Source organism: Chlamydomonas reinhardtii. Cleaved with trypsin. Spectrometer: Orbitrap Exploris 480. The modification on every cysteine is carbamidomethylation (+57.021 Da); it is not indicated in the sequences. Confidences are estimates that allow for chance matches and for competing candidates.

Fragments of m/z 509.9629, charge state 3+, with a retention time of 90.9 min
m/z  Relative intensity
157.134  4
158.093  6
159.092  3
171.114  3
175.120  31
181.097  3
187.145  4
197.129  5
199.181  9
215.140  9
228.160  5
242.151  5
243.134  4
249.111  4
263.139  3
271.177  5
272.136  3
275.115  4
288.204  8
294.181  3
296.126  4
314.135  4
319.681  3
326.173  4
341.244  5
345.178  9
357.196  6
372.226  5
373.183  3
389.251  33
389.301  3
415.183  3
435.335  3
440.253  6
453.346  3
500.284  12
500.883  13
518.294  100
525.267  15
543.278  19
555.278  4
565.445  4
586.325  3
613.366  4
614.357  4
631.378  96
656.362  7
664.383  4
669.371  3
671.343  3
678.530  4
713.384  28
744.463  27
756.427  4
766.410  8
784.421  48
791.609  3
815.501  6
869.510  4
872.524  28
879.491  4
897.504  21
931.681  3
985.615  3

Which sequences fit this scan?
KTDPTLGALLETLR, almost certain, 99%

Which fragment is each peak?
y1-NH3 = 158.093, internal LG = 171.114, y1 = 175.120, internal TL-CO = 187.145, internal TL-H2O = 197.129, internal TL = 215.140, internal LGA = 242.151, internal LE = 243.134, b5-H2O^2 = 263.139, y2-NH3 = 271.177, y2 = 288.204, internal TDP-H2O = 296.126, internal TDP = 314.135, b6-H2O^2 = 319.681, b3 = 345.178, b7^2 = 357.196, y3-NH3 = 372.226, y3 = 389.251, internal TDPT = 415.183, b9-H2O^2 = 440.253, y4-H2O = 500.284, y4 = 518.294, b5-H2O = 525.267, b5 = 543.278, y5-H2O = 613.366, y5-NH3 = 614.357, y5 = 631.378, b6 = 656.362, b7 = 713.384, y6 = 744.463, a8 = 756.427, b8-H2O = 766.410, b8 = 784.421, y7 = 815.501, a9 = 869.510, y8 = 872.524, b9-H2O = 879.491, b9 = 897.504, y9 = 985.615